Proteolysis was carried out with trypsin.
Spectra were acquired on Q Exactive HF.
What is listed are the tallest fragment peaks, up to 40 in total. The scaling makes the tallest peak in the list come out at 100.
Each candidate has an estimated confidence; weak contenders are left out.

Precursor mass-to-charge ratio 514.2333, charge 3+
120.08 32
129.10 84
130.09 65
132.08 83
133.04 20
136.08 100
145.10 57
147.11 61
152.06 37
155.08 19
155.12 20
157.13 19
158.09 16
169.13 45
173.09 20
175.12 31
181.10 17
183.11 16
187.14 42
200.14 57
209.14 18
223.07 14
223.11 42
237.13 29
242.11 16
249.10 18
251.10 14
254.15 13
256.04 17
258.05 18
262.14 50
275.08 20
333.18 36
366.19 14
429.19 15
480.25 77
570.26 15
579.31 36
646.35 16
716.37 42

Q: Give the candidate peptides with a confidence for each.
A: NC(cam)TASYQHVFADK
Posterior probability: 99%

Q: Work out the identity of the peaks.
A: F immonium at 120.08 | y1-H2O at 129.10 | y1-NH3 at 130.09 | C(cam) immonium at 133.04 | Y immonium at 136.08 | y1 at 147.11 | b2-NH3 at 258.05 | y2 at 262.14 | b2 at 275.08 | y3 at 333.18 | int. YQH at 429.19 | y4 at 480.25 | y5 at 579.31 | y6 at 716.37

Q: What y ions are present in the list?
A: y1, y2, y3, y4, y5 and y6.

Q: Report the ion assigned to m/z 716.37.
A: m/z 716.37, ion y6, the last 6 residues (HVFADK), charge 1+.